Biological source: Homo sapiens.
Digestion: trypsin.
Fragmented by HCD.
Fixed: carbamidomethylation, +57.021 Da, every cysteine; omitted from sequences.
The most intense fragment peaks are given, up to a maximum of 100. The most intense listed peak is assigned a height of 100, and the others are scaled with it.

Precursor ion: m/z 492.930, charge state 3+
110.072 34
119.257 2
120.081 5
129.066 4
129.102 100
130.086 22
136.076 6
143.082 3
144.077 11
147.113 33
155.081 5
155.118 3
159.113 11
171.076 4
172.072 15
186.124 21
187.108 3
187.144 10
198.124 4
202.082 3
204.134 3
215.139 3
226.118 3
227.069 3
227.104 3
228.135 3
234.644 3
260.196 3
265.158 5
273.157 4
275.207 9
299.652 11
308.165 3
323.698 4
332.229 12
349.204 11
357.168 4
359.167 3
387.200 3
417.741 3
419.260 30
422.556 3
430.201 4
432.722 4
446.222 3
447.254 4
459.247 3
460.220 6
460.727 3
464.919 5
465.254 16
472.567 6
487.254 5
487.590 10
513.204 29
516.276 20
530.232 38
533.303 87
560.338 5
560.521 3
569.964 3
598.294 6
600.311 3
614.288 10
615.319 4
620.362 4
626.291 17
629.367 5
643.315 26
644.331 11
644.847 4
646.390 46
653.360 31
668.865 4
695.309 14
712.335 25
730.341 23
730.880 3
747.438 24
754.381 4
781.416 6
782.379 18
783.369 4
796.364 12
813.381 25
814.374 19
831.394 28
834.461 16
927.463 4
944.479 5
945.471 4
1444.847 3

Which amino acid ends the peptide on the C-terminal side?
Lysine, written K.

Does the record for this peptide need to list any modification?
Yes. What should be reported: carbamylation on the N-terminus.

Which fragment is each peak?
147.113 is y1 +K; 275.207 is y2 +K; 332.229 is y3 +G; 419.260 is y4 +S; 533.303 is y5 +N; 646.390 is y6 +L; 323.698 is y6 2+; 747.438 is y7 +T; 834.461 is y8 +S; 417.741 is y8 2+; 653.360 is y12 2+; 172.072 is b1 +(+43.01)-Q; 530.232 is b4 +SRD; 643.315 is b5 +I; 730.341 is b6 +S; 831.394 is b7 +T; 944.479 is b8 +L; 129.102 is y1-H2O; 130.086 is y1-NH3; 516.276 is y5-NH3; 629.367 is y6-NH3; 644.847 is y12-NH3 2+; 513.204 is b4-NH3; 626.291 is b5-NH3; 712.335 is b6-H2O; 357.168 is b6-NH3 2+; 813.381 is b7-H2O; 814.374 is b7-NH3; 927.463 is b8-NH3; 144.077 is a1; 615.319 is a5; 487.254 is p-NH3 3+; 186.124 is int GK; 187.144 is int TL-CO; 202.082 is int NS; 215.139 is int TL; 228.135 is int LN; 273.157 is int SGK; 359.167 is int SRD; 387.200 is int NSGK

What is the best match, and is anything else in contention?
(+43.01)-QSRDISTLNSGKK - high, 99%

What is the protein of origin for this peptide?
Dolichyl-diphosphooligosaccharide--protein glycosyltransferase subunit 1 (RPN1, P04843), residues 505 to 517.

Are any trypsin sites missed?
Uncut after R3 and K12; total 2.